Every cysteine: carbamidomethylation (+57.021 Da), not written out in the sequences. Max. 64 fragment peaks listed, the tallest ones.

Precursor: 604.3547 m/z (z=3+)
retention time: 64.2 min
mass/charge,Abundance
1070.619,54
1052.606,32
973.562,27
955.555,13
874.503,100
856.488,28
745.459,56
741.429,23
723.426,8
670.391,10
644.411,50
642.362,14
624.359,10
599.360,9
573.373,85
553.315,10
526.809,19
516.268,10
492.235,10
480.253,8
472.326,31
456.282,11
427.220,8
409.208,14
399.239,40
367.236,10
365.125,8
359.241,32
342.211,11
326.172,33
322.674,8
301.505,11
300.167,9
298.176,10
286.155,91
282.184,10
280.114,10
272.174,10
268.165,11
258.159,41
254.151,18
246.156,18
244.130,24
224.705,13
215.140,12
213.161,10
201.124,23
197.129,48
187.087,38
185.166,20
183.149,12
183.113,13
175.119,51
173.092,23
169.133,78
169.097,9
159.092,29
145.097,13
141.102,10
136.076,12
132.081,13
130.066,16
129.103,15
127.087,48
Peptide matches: {"VWLVTAAPVETATIIAR": "99%"}
PTMs: none
Elemental formula: C84H139N21O23
Intensity explained: 77%
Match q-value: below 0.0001
Source protein: HAD-IB family hydrolase (OGH68_20775, A0ABY6I9X4)
Protein positions: 169-185
Organism: Streptomyces peucetius
Precursor neutral mass: 1810.042 Da
Fragment ions: 175.12 -> y1, 246.16 -> y2, 359.24 -> y3, 472.33 -> y4, 573.37 -> y5, 644.41 -> y6, 745.46 -> y7, 874.50 -> y8, 973.56 -> y9, 1070.62 -> y10, 856.49 -> y16(2+), 286.16 -> b2, 399.24 -> b3, 599.36 -> b5, 670.39 -> b6, 741.43 -> b7, 342.21 -> y3-NH3, 955.56 -> y9-H2O, 1052.61 -> y10-H2O, 526.81 -> y10-H2O(2+), 723.43 -> b7-H2O, 258.16 -> a2, 141.10 -> AP-CO internal, 145.10 -> TA-CO internal, 169.10 -> AP internal, 169.13 -> PV-CO internal, 173.09 -> TA internal, 183.11 -> VT-H2O internal, 185.17 -> LV-CO internal, 197.13 -> PV internal, 201.12 -> VT internal, 213.16 -> LV internal, 215.14 -> TI internal, 244.13 -> TAA internal, 268.17 -> APV internal, 326.17 -> PVE internal, 427.22 -> PVET internal, 159.09 -> W immonium

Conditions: The sample was obtained from Streptomyces peucetius subsp. caesius. The peptides result from digestion with trypsin. The fragmentation method was HCD, and the measurements were made on Q Exactive HF.